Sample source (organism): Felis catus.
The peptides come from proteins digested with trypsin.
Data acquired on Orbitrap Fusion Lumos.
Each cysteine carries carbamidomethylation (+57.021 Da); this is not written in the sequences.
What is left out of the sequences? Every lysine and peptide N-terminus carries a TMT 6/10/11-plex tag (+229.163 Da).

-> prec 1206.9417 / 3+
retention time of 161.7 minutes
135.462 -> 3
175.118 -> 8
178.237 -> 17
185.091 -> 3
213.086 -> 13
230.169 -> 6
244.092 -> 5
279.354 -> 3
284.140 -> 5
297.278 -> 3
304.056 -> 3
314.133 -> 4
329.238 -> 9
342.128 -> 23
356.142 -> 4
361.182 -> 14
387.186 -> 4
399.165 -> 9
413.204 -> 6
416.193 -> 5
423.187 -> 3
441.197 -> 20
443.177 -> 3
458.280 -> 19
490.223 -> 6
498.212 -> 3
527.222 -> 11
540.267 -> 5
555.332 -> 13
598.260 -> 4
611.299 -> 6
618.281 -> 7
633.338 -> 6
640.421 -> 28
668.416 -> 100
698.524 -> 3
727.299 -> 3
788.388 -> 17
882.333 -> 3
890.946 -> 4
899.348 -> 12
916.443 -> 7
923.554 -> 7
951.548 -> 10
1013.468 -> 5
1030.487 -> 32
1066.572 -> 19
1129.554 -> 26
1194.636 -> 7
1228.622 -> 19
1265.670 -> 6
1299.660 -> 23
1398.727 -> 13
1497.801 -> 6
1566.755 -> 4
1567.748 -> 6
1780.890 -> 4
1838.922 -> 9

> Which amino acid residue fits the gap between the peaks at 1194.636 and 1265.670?
A gap of 71.034 fits alanine (A), residue mass 71.037.

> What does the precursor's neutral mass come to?
3617.803 Da, obtained as 3 × (m/z − 1.00728).

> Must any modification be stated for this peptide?
No modifications to list.

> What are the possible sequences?
* VEPIPWDQAEGDLTPDEVVAVVNQGLQEGER: confident, 99%

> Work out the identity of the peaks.
y1+ 175.118, y3+ 361.182, y4+ 490.223, y5+ 618.281, y7+ 788.388, y8+ 916.443, y9+ 1030.487, y10+ 1129.554, y11+ 1228.622, y12+ 1299.660, y13+ 1398.727, y14+ 1497.801, y17+ 1838.922, b1+ 329.238, b2+ 458.280, b3+ 555.332, b4+ 668.416, b6+ 951.548, b7+ 1066.572, b8+ 1194.636, b9+ 1265.670, b12+ 1566.755, b14+ 1780.890, y9-NH3+ 1013.468, a4+ 640.421, a6+ 923.554, internal PD-CO 185.091, internal PD 213.086, internal DQ 244.092, internal PW 284.140, internal TPD 314.133, internal PDE 342.128, internal GDLT 387.186, internal PWD 399.165, internal PDEV 441.197, internal TPDE 443.177, internal PWDQ 527.222, internal PDEVV 540.267, internal PWDQA 598.260, internal PDEVVA 611.299, internal PWDQAE 727.299, cleaved tag 230.169, b12+ isotope 1567.748

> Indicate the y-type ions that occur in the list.
y1, y3, y4, y5, y7, y8, y9, y10, y11, y12, y13, y14 and y17.